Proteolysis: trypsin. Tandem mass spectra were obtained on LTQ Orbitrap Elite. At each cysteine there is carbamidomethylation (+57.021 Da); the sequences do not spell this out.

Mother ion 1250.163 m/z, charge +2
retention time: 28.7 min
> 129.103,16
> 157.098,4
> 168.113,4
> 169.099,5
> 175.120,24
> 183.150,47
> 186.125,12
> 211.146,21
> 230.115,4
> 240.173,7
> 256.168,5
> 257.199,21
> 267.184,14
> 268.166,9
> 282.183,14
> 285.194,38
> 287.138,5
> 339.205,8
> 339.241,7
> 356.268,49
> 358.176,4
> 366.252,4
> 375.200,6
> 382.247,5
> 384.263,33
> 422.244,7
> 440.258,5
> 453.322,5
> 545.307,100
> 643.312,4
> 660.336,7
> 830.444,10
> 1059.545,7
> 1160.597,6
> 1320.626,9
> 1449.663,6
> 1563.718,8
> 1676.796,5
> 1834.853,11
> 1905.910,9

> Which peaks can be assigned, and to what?
* 129.103 = GV-CO internal
* 157.098 = GV internal
* 168.113 = b2-H2O
* 169.099 = b2-NH3
* 175.120 = y1
* 183.150 = PL-CO internal
* 186.125 = b2
* 211.146 = PL internal
* 230.115 = TQ internal
* 256.168 = GVV internal
* 257.199 = a3
* 267.184 = b3-H2O
* 268.166 = b3-NH3
* 282.183 = PLA internal
* 285.194 = b3
* 287.138 = y2-NH3
* 339.205 = PLAG internal
* 356.268 = a4
* 358.176 = y3-NH3
* 366.252 = b4-H2O
* 375.200 = y3
* 384.263 = b4
* 545.307 = y5
* 643.312 = y6-NH3
* 660.336 = y6
* 830.444 = y8
* 1059.545 = y10
* 1160.597 = y11
* 1320.626 = y12
* 1449.663 = y13
* 1563.718 = y14
* 1676.796 = y15
* 1905.910 = y18

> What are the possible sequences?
{"KGVVPLAGTLNECTTQGLDGLAER": "99%"}

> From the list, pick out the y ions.
y1, y3, y5, y6, y8, y10, y11, y12, y13, y14, y15 and y18.